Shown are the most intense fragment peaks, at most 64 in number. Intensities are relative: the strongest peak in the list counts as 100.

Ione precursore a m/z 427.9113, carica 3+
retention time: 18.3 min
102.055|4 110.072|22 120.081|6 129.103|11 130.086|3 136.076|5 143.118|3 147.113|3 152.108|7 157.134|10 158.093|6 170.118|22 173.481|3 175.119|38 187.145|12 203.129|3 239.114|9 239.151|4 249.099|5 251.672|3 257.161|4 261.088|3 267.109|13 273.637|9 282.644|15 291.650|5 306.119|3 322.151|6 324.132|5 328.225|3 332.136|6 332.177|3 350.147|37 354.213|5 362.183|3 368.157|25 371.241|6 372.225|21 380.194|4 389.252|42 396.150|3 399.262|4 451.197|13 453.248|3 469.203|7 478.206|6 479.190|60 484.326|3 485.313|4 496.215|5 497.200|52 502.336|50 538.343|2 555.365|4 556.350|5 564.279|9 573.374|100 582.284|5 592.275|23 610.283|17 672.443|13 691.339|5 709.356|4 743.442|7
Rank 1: ETHEIVALK[hydroxyisobutyryl]R [very likely]
Mods: hydroxyisobutyrylation on K9 | Theoretical neutral mass: 1280.7088 Da | Mass error: +2.5 ppm | Intensity explained: 74% | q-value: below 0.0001 | Protein match: Cyclin-dependent kinase 5 (Cdk5, P49615) | Species: Mus musculus | Observed mass: 1280.712 Da | Stretches of unproven order: E1-H3
Matched peaks: [(175.119, "y1+"), (389.252, "y2+"), (502.336, "y3+"), (251.672, "y3++"), (573.374, "y4+"), (672.443, "y5+"), (368.157, "b3+"), (497.200, "b4+"), (610.283, "b5+"), (709.356, "b6+"), (158.093, "y1-NH3+"), (371.241, "y2-H2O+"), (372.225, "y2-NH3+"), (484.326, "y3-H2O+"), (485.313, "y3-NH3+"), (555.365, "y4-H2O+"), (556.350, "y4-NH3+"), (350.147, "b3-H2O+"), (479.190, "b4-H2O+"), (592.275, "b5-H2O+"), (691.339, "b6-H2O+"), (102.055, "a1+"), (469.203, "a4+"), (239.114, "int(TH)"), (249.099, "int(HE-H2O)"), (267.109, "int(HE)"), (328.225, "int(LK[hydroxyisobutyryl])"), (362.183, "int(HEI-H2O)"), (380.194, "int(HEI)"), (399.262, "int(ALK[hydroxyisobutyryl])"), (110.072, "imm. H")]

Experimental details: Species: Mus musculus. The digesting enzyme was trypsin. MS instrument: Q Exactive Plus | fragmentation: HCD.